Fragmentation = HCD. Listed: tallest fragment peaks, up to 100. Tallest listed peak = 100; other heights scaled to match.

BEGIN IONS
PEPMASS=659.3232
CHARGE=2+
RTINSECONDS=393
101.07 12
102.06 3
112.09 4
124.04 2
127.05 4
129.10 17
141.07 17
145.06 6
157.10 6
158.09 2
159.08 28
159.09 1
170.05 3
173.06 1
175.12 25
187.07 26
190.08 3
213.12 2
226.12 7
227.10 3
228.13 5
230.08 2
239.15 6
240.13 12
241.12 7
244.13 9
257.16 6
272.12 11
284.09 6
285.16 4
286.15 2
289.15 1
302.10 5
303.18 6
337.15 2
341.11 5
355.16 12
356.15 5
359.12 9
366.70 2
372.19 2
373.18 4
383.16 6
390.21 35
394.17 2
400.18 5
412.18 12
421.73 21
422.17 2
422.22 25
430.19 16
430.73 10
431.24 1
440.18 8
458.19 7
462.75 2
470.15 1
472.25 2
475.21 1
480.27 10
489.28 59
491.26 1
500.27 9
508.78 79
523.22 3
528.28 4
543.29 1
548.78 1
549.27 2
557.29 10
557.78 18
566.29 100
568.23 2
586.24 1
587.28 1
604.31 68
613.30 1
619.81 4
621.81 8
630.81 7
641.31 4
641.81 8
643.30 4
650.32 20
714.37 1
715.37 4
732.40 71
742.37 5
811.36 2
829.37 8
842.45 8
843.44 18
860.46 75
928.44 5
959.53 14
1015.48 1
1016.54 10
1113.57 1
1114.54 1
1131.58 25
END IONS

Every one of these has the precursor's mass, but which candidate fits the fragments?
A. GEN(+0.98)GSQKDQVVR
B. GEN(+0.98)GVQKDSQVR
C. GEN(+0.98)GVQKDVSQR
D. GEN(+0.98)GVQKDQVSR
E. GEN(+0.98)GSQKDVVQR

(C)

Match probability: 0.99
Peaks accounted for:
| m/z | ion |
|---|---|
| 101.07 | imm Q |
| 102.06 | imm E |
| 112.09 | imm R-NH3 |
| 129.10 | internal GV-CO |
| 145.06 | internal N(+0.98)G-CO |
| 157.10 | internal GV |
| 158.09 | y1-NH3 |
| 159.08 | a2 |
| 173.06 | internal N(+0.98)G |
| 175.12 | y1 |
| 187.07 | b2 |
| 228.13 | internal VQ |
| 244.13 | internal KD |
| 257.16 | internal QK |
| 272.12 | internal N(+0.98)GV |
| 284.09 | b3-H2O |
| 285.16 | internal GVQ |
| 286.15 | y2-NH3 |
| 302.10 | b3 |
| 303.18 | y2 |
| 341.11 | b4-H2O |
| 359.12 | b4 |
| 366.70 | y6^2+ |
| 372.19 | internal QKD |
| 373.18 | y3-NH3 |
| 390.21 | y3 |
| 400.18 | internal N(+0.98)GVQ |
| 421.73 | y7-H2O^2+ |
| 422.22 | y7-NH3^2+ |
| 430.19 | a5 |
| 430.73 | y7^2+ |
| 440.18 | b5-H2O |
| 458.19 | b5 |
| 472.25 | y4-NH3 |
| 480.27 | y8^2+ |
| 489.28 | y4 |
| 500.27 | y9-NH3^2+ |
| 508.78 | y9^2+ |
| 557.29 | y10-H2O^2+ |
| 557.78 | y10-NH3^2+ |
| 566.29 | y10^2+ |
| 568.23 | b6-H2O |
| 586.24 | b6 |
| 587.28 | y5-NH3 |
| 604.31 | y5 |
| 621.81 | y11-H2O^2+ |
| 630.81 | y11^2+ |
| 650.32 | prec-H2O^2+ |
| 715.37 | y6-NH3 |
| 732.40 | y6 |
| 811.36 | b8-H2O |
| 829.37 | b8 |
| 842.45 | y7-H2O |
| 843.44 | y7-NH3 |
| 860.46 | y7 |
| 928.44 | b9 |
| 959.53 | y8 |
| 1015.48 | b10 |
| 1016.54 | y9 |
| 1113.57 | y10-H2O |
| 1114.54 | y10-NH3 |
| 1131.58 | y10 |